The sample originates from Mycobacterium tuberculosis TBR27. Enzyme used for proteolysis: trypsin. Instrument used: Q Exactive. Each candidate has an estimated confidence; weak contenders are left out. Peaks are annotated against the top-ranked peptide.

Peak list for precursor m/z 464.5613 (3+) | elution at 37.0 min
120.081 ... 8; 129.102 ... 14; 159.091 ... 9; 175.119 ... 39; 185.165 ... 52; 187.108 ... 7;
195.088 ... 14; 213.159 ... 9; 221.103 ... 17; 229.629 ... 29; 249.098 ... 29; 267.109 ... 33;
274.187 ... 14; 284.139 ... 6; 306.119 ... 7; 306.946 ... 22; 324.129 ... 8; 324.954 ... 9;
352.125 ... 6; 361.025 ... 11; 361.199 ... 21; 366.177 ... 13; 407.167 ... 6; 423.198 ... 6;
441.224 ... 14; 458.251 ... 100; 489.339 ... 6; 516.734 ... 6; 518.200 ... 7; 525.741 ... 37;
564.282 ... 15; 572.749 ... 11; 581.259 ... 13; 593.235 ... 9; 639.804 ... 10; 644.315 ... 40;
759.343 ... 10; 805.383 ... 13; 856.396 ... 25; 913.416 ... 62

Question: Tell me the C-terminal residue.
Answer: Arginine (R).

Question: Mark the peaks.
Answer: y_1 = 175.119; y_2 = 361.199; y_3 = 458.251; y_3++ = 229.629; y_5 = 644.315; y_6 = 759.343; y_7 = 856.396; y_8 = 913.416; y_9++ = 525.741; b_2 = 213.159; b_8 = 805.383; y_3-NH3 = 441.224; y_9-H2O++ = 516.734; y_10-H2O++ = 581.259; a_2 = 185.165; int. HG = 195.088; int. EH-H2O = 249.098; int. EH = 267.109; int. PW = 284.139; int. EHG-H2O = 306.119; int. EHG = 324.129; int. VEH = 366.177; int. HGPD = 407.167; int. VEHG = 423.198; immonium W = 159.091

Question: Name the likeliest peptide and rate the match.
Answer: LVEHGPDGEPWR, probability 99%

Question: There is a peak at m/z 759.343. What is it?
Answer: m/z 759.343 represents y_6, namely the last 6 residues (DGEPWR), charge 1+.

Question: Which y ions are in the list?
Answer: y1, y2, y3, y5, y6, y7, y8 and y9.

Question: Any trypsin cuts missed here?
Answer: No site was missed.